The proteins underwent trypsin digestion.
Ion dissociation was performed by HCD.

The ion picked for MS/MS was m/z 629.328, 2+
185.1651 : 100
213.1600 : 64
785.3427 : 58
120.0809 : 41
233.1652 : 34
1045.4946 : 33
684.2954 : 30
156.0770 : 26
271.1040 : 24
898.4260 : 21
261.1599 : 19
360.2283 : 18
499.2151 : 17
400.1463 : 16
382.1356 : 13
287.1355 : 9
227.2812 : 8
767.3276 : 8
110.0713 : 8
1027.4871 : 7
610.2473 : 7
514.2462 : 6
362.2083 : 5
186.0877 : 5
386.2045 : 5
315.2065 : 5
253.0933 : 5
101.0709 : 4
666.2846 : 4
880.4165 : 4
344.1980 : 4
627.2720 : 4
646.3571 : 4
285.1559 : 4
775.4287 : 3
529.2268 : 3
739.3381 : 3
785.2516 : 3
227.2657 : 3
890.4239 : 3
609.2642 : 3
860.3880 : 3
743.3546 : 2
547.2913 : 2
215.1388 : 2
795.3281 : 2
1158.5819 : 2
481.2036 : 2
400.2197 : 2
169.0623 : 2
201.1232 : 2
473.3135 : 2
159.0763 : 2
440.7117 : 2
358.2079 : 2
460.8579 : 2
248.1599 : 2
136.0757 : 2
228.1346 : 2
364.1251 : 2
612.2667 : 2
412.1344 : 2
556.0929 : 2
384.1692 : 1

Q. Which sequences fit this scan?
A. VIFLTGQVEDH - 0.99

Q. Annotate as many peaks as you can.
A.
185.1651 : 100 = a2
213.1600 : 64 = b2
785.3427 : 58 = y7
120.0809 : 41 = immonium F
233.1652 : 34 = int. IF-CO
1045.4946 : 33 = y9
684.2954 : 30 = y6
156.0770 : 26 = y1
271.1040 : 24 = y2
898.4260 : 21 = y8
261.1599 : 19 = int. IF
360.2283 : 18 = b3
499.2151 : 17 = y4
400.1463 : 16 = y3
382.1356 : 13 = y3-H2O
287.1355 : 9 = int. TGQ
227.2812 : 8 = n/a
767.3276 : 8 = y7-H2O
110.0713 : 8 = immonium H
1027.4871 : 7 = y9-H2O
610.2473 : 7 = y5-NH3
514.2462 : 6 = y9-H2O^2+
362.2083 : 5 = int. FLT
186.0877 : 5 = int. GQ
386.2045 : 5 = int. TGQV
315.2065 : 5 = n/a
253.0933 : 5 = y2-H2O
101.0709 : 4 = immonium Q
666.2846 : 4 = y6-H2O
880.4165 : 4 = y8-H2O
344.1980 : 4 = int. FLT-H2O
627.2720 : 4 = y5
646.3571 : 4 = n/a
285.1559 : 4 = int. GQV
775.4287 : 3 = n/a
529.2268 : 3 = n/a
739.3381 : 3 = n/a
785.2516 : 3 = n/a
227.2657 : 3 = n/a
890.4239 : 3 = n/a
609.2642 : 3 = y5-H2O
860.3880 : 3 = n/a
743.3546 : 2 = n/a
547.2913 : 2 = n/a
215.1388 : 2 = int. LT
795.3281 : 2 = n/a
1158.5819 : 2 = y10
481.2036 : 2 = y4-H2O
400.2197 : 2 = int. LTGQ
169.0623 : 2 = n/a
201.1232 : 2 = n/a
473.3135 : 2 = b4
159.0763 : 2 = int. TG
440.7117 : 2 = y8-H2O^2+
358.2079 : 2 = n/a
460.8579 : 2 = n/a
248.1599 : 2 = n/a
136.0757 : 2 = n/a
228.1346 : 2 = int. QV
364.1251 : 2 = n/a
612.2667 : 2 = n/a
412.1344 : 2 = n/a
556.0929 : 2 = n/a
384.1692 : 1 = y7-H2O^2+